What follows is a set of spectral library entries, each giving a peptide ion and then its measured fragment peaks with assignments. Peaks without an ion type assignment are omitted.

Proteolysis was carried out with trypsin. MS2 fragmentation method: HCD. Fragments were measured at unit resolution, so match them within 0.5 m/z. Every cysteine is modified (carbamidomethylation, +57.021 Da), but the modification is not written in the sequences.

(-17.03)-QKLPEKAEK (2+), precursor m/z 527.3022
129.14 27 y1-H2O
147.19 14 y1
222.15 6 b2-H2O
240.15 38 b2
258.16 5 y2-H2O
276.21 7 y2
325.26 7 a3
335.17 24 b3-H2O
347.19 9 y3
353.19 57 b3
354.19 9 b3 isotope
407.88 14 y7++
462.83 9 y8-H2O++
475.22 11 y4
518.11 68 precursor-H2O++
579.29 4 b5
604.25 6 y5
683.25 9 y6-H2O
684.21 4 y6-H2O isotope
701.34 100 y6
702.34 33 y6 isotope
814.39 30 y7
815.39 15 y7 isotope
907.40 15 b8
908.43 6 b8 isotope
925.42 8 y8-NH3
Conf.: secure

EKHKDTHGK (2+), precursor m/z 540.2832
129.14 7 y1-H2O
204.20 7 y2
240.11 10 b2-H2O
411.86 24 y7++
442.12 37 y4
443.03 6 y4 isotope
475.69 7 y8++
531.43 100 precursor-H2O++
557.32 8 y5
638.22 4 b5
685.19 9 y6
822.31 16 y7
823.39 7 y7 isotope
Conf.: secure

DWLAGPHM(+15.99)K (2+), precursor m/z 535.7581
129.15 7 y1-H2O
130.14 8 y1-NH3
274.11 58 a2
284.12 16 b2-H2O
294.22 10 y2
302.18 100 b2
385.39 18 y7++
415.15 34 b3
431.22 7 y3
478.45 15 y8++
486.21 9 b4
528.19 13 y4
585.24 45 y5
586.25 13 y5 isotope
656.24 78 y6
657.27 24 y6 isotope
752.44 8 y7-NH3
769.35 56 y7
770.32 21 y7 isotope
Conf.: secure